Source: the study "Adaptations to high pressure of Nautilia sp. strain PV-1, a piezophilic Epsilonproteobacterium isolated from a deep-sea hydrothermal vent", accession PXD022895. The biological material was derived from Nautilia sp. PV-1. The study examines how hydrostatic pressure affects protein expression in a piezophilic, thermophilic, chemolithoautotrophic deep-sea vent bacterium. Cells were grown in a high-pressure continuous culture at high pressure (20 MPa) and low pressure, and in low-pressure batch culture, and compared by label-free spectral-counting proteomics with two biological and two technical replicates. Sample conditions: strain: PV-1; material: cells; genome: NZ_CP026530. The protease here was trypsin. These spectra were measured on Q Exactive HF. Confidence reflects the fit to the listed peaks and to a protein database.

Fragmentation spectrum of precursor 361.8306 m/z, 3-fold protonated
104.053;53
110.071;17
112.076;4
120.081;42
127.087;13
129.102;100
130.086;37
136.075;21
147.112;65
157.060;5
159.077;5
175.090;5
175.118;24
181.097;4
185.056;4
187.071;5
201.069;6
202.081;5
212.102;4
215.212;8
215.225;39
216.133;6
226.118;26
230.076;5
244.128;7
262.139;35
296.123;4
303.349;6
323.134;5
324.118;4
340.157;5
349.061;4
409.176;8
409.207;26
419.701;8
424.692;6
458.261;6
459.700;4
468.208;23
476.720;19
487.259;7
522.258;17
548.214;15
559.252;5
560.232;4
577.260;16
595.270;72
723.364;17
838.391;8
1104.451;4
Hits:
* MNDKGEFDK - 0.99
Modifications: none; Intensity explained: 65%; Backbone bonds with an ion: 7 of 8; Observed mass: 1082.470 Da; Order not fixed by the main ion series: G5-E6
Explained peaks: 147.112 (y1), 262.139 (y2), 409.207 (y3), 595.270 (y5), 723.364 (y6), 838.391 (y7), 419.701 (y7^2), 476.720 (y8^2), 129.102 (y1-18), 130.086 (y1-17), 244.128 (y2-18), 577.260 (y5-18), 468.208 (y8-17^2), 159.077 (int. GE-28), 187.071 (int. GE), 202.081 (int. ND-28), 230.076 (int. ND), 104.053 (imm M), 120.081 (imm F)